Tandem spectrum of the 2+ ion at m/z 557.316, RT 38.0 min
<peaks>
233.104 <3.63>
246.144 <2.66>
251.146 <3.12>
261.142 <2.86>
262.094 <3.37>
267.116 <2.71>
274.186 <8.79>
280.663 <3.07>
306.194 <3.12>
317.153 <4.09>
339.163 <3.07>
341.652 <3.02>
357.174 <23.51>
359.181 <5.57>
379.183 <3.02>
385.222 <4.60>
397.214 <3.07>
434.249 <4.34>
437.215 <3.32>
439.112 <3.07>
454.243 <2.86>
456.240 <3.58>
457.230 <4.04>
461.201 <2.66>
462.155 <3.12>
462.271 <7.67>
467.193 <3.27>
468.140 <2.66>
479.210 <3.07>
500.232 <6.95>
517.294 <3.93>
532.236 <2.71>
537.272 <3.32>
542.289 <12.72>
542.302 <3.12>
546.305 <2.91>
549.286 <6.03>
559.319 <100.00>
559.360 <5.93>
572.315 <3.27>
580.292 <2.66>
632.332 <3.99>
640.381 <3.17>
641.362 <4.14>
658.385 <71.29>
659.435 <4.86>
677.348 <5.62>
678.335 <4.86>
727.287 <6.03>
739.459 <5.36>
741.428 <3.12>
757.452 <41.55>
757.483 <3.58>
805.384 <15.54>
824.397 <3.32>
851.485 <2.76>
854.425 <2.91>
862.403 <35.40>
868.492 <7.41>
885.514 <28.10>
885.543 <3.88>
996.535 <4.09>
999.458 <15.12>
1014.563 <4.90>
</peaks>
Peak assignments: 462.271 is y4, 559.319 is y5 +P, 658.385 is y6 +V, 757.452 is y7 +V, 885.514 is y8 +Q, 1014.563 is y9 +E, 357.174 is b3 +VEQ, 456.240 is b4 +V, 542.289 is y5-NH3, 640.381 is y6-H2O, 641.362 is y6-NH3, 739.459 is y7-H2O, 868.492 is y8-NH3, 434.249 is y8-H2O++, 996.535 is y9-H2O, 339.163 is b3-H2O
ID: VEQVVPSLSR
Probability: 0.99
Other possibilities: none close
PTMs: none
Calculated mass: 1112.6190 Da
Matched intensity: 58%
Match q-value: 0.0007
Order taken from the database: S7-R10

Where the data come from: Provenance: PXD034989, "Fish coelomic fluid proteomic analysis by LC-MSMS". The proteins had been digested by trypsin. Instrument of acquisition: timsTOF Pro.